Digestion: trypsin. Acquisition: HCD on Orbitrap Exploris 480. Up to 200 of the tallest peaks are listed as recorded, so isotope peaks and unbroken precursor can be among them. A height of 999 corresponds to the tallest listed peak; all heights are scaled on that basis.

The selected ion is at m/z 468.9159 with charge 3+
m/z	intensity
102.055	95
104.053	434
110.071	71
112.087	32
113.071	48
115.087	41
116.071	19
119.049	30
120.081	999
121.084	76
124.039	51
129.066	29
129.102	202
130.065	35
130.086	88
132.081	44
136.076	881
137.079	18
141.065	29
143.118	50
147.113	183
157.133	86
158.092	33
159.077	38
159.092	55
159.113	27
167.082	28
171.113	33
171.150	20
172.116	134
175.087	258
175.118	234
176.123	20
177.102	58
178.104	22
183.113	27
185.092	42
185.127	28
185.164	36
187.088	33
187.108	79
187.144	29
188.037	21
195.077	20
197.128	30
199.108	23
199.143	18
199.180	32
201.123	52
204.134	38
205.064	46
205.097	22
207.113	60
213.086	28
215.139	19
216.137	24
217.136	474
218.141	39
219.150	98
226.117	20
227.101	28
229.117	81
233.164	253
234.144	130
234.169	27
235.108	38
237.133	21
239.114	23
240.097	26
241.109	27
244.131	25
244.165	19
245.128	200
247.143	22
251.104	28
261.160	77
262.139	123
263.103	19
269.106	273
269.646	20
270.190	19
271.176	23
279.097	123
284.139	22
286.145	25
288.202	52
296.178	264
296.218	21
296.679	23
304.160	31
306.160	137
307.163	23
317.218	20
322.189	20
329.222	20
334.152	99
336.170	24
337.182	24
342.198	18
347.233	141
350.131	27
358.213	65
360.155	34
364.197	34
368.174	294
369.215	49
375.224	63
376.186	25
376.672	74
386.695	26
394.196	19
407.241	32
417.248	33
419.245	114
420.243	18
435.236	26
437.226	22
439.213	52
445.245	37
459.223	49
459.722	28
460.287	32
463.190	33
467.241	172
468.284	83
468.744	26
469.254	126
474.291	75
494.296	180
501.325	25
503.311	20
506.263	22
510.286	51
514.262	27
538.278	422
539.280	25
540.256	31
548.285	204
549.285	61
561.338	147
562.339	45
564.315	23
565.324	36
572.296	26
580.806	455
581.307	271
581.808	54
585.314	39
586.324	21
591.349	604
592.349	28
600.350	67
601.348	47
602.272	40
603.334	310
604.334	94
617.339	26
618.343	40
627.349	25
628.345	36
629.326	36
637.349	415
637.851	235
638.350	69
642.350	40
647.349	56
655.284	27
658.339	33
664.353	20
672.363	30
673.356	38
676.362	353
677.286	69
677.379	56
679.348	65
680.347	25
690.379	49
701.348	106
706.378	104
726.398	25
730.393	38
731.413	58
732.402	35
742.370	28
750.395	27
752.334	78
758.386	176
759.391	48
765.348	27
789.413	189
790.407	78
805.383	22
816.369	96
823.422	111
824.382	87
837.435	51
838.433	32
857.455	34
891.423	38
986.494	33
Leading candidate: MLLRDEVEMLR (confident)
Modified residues: none
Elemental formula: C59H105N17O18S2
Bond coverage: 9 of 10
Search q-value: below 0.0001
Measured neutral mass: 1403.726 Da
Peak identities: immonium E at 102.055, immonium M at 104.053, immonium R-NH3 at 112.087, y1-NH3+ at 158.092, y1+ at 175.118, y1+ isotope at 176.123, a2+ at 217.136, a2+ isotope at 218.141, b2+ at 245.128, y2-H2O+ at 270.190, y2-NH3+ at 271.176, y2+ at 288.202, b3+ at 358.213, int(VEM) at 360.155, y3+ at 419.245, int(LRDE) at 514.262, y4+ at 548.285, y4+ isotope at 549.285, y9-NH3++ at 572.296, y9++ at 580.806, y9++ isotope at 581.307, y9++ 2nd isotope at 581.808, y10-H2O++ at 628.345, y10++ at 637.349, y10++ isotope at 637.851, y10++ 2nd isotope at 638.350, y5+ at 647.349, a6+ at 730.393, b6+ at 758.386, b6+ isotope at 759.391, b7+ at 857.455, y7+ at 891.423, b8+ at 986.494
Apparently also in the isolation window: MHVVAYDPFLSK (3+), giving y1+ at 147.113, y2+ at 234.144, b2+ at 269.106, b3+ at 368.174, b4+ at 467.241, y4+ at 494.296, b5+ at 538.278, y5+ at 591.349, y6+ at 706.378, b7+ at 816.369